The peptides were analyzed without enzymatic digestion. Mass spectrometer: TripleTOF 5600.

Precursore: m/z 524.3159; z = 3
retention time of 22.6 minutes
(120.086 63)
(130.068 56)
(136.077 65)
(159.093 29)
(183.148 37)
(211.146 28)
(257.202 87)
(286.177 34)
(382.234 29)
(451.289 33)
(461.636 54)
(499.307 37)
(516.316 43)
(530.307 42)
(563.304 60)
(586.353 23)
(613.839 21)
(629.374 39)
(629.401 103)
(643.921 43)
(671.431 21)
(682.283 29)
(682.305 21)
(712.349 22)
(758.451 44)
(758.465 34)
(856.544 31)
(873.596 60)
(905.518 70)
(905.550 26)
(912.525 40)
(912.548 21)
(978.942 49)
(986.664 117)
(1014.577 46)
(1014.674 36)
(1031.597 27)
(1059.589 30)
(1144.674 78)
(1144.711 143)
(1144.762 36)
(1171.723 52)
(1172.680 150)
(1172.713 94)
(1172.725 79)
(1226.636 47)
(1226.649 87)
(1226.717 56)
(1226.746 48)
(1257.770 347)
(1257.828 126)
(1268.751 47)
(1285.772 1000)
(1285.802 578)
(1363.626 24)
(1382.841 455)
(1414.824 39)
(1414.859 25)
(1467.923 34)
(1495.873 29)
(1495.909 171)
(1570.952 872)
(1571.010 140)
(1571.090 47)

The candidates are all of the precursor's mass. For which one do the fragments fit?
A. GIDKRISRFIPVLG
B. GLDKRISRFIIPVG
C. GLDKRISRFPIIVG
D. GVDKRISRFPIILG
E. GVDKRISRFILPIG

Option E, GVDKRISRFILPIG. b and y ions matched: 3 for A, 2 for B, 2 for C, 7 for D and 10 for E.

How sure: 0.98
Fragment annotation:
- y3, 286.177
- y9-H2O^2, 499.307
- b9^2, 530.307
- b8, 912.548
- b9, 1059.589
- y10, 1171.723
- b10, 1172.680
- b11-NH3, 1268.751
- b11, 1285.772
- b12, 1382.841
- y12, 1414.859
- a13, 1467.923
- b13, 1495.909
- parent, 1570.952